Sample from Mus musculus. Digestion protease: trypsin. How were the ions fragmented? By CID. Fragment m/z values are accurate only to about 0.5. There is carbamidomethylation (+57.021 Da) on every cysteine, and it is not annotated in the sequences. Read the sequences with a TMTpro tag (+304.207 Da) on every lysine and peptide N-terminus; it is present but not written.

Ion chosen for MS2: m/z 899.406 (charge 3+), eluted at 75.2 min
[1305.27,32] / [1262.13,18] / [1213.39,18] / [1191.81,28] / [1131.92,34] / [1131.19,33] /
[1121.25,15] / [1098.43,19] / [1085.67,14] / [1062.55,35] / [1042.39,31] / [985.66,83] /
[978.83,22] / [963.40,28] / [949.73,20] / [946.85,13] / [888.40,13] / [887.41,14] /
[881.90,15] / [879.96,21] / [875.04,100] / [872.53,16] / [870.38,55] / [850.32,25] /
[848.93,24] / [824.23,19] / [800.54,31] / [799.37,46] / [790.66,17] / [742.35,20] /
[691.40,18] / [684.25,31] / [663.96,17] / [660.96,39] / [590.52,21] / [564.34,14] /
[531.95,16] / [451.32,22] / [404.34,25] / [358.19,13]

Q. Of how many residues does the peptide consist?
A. 20 residues long.

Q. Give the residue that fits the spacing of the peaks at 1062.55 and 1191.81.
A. Gap of 129.26 observed, consistent with residue mass 129.04 for glutamate (E).

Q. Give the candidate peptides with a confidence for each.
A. VWTSGQVEEYDLDADDINS(+79.97)R - 99%

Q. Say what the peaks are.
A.
y3-H3PO4 358.19
b1 404.34
b7^2+ 531.95
b2 590.52
b9^2+ 660.96
y5 684.25
b3 691.40
b10^2+ 742.35
y6 799.37
y6 isotope 800.54
y7 870.38
y8-H3PO4 887.41
b14^2+ 949.73
b6 963.40
y8 985.66
b7 1062.55
y9 1098.43
b17^2+ 1121.25
b8 1191.81
y10 1213.39